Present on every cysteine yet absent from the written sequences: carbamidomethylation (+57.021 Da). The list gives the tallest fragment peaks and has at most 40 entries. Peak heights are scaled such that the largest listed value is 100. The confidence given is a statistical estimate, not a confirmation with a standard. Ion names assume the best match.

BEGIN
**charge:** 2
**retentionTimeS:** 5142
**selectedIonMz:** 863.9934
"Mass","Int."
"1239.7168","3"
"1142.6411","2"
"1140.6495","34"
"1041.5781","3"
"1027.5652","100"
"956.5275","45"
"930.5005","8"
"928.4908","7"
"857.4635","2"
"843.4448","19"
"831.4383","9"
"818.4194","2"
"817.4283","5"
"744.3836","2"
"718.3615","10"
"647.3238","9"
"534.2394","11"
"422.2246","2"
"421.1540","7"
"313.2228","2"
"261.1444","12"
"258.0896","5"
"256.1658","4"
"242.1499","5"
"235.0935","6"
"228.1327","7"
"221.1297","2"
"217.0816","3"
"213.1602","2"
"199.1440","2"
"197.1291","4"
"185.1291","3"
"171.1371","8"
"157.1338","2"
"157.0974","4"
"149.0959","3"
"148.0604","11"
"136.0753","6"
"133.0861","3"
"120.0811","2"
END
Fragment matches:
  148.0604 y1
  261.1444 y2
  197.1291 b2
  843.4448 b7
  956.5275 b8
  1027.5652 b9
  1140.6495 b10
  1239.7168 b11
  157.0974 internal VG
  157.1338 internal IA-CO
  185.1291 internal IA
  199.1440 internal VV
  213.1602 internal LV
  228.1327 internal VGA
  242.1499 internal GAL
  256.1658 internal VVG
  258.0896 internal PC
  421.1540 internal PCY
  534.2394 internal IPCY
  647.3238 internal PCYLI
  718.3615 internal PCYLIA
  136.0753 Y immonium
Matches:
  VPIPCYLIALVVGALE (99%)
Chemical formula: C82H135N17O21S
Precursor mass error: -1.0 ppm
Matched intensity: 81%
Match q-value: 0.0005
Protein match: Leukotriene A-4 hydrolase (Lta4h, P24527)
Organism: Mus musculus
Precursor neutral mass: 1725.972 Da

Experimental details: organism=Mus musculus. The study asks whether obesity and type 2 diabetes-like metabolic conditions increase glycation, glycoxidation and carbonylation of proteins in antigen presenting cells. Dendritic cells were isolated from leptin-deficient Ob/Ob mice and age-matched C57BL/6 controls in biological triplicates, and label-free bottom-up proteomics mapped redox-mediated post-translational modifications. The digestion used trypsin. Instrument: Q Exactive HF.